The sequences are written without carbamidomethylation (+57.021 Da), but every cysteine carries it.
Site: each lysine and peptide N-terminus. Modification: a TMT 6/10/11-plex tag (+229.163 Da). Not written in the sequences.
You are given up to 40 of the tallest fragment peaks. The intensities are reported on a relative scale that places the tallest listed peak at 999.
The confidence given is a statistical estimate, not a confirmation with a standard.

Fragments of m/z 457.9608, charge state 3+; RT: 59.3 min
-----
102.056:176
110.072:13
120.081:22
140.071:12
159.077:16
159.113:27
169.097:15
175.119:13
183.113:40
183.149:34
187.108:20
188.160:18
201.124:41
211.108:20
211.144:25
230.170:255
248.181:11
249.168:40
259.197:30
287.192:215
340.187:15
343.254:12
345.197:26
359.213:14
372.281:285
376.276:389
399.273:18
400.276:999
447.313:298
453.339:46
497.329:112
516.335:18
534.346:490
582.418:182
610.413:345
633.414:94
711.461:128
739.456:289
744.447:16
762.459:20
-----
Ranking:
1. GLPLEVSAK | secure
Calculated mass: 1370.8539 Da
Precursor error: +4.9 ppm
Intensity explained: 93%
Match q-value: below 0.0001
Source protein: 5-oxoprolinase (Oplah, Q8K010)
Residues: 979-987
Organism: Mus musculus
Order taken from the database: none
Annotated peaks: b2 400.276, y3 534.346, y1 376.276, b4 610.413, y2 447.313, b5 739.456, a2 372.281, cleaved tag 230.170, b1 287.192, a4 582.418, immonium E 102.056, a5 711.461, b3 497.329, y4 633.414, int. LP-CO 183.149, a1 259.197, int. VS-CO 159.113, int. LP 211.144, y5 762.459, int. VS 187.108, y3-H2O 516.335, int. SA 159.077, y5-H2O 744.447, int. PLE 340.187, int. VS-H2O 169.097

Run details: Sample from Mus musculus. The sample: material: skeletal muscle. Digestion of the proteins employed trypsin. Instrument = Q Exactive HF.